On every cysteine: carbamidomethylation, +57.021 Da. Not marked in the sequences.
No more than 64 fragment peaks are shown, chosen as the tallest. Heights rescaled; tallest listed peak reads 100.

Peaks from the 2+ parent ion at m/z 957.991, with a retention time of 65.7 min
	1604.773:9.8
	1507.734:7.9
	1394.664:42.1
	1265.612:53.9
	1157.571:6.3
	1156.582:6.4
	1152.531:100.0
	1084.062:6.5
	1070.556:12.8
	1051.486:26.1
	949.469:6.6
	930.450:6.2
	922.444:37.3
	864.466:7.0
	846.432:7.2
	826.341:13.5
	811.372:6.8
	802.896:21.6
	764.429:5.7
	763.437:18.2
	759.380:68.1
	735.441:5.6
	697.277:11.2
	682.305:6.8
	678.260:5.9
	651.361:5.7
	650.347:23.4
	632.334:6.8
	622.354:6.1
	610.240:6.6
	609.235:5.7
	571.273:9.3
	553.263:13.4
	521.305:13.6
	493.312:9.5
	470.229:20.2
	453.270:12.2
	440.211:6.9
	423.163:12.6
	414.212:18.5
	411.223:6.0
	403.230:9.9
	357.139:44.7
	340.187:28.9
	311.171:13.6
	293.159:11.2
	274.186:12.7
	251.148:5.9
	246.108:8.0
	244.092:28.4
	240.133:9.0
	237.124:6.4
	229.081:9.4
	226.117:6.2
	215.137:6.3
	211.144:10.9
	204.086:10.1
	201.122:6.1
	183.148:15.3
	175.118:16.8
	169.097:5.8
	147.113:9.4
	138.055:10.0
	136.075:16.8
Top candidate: [Gln->pyro-Glu]-QKAPLEITEYPCVEVR
Chance of being right: 90%
Mods: cyclisation to pyroglutamate on the N-terminus
Formula: C85H135N21O27S
Monoisotopic mass: 1913.9557 Da
Matched intensity: 66%
Cleavages seen: 12 of 15
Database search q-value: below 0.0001
Protein match: Ankyrin-2 (ANK2, Q01484)
Residues: 1605-1620
Organism: Homo sapiens
Precursor neutral mass: 1913.967 Da
Order taken from the database: Q1-K2, P11-V13
Annotated peaks: Y immonium 136.075 | AP internal 169.097 | y1 175.118 | PL-CO internal 183.148 | PL internal 211.144 | IT internal 215.137 | b2 240.133 | y2 274.186 | b3-H2O 293.159 | b3 311.171 | PLE internal 340.187 | y3 403.230 | APLE internal 411.223 | PLEI internal 453.270 | a5 493.312 | b5 521.305 | a6 622.354 | b6-H2O 632.334 | b6 650.347 | a7 735.441 | y6 759.380 | b7 763.437 | y13^2 802.896 | b8 864.466 | y7 922.444 | precursor-NH3^2 949.469 | y8 1051.486 | y9 1152.531 | b10 1156.582 | y10 1265.612 | y11 1394.664 | y12 1507.734 | y13 1604.773

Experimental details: Biological source: Homo sapiens. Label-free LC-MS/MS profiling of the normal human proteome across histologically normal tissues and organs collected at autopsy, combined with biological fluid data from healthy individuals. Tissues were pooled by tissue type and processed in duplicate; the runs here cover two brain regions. Conditions of this sample: material: frontal cortex; clinical group: normal. Protein cleavage by trypsin. The spectra come from Q Exactive HF, and fragmentation was by HCD.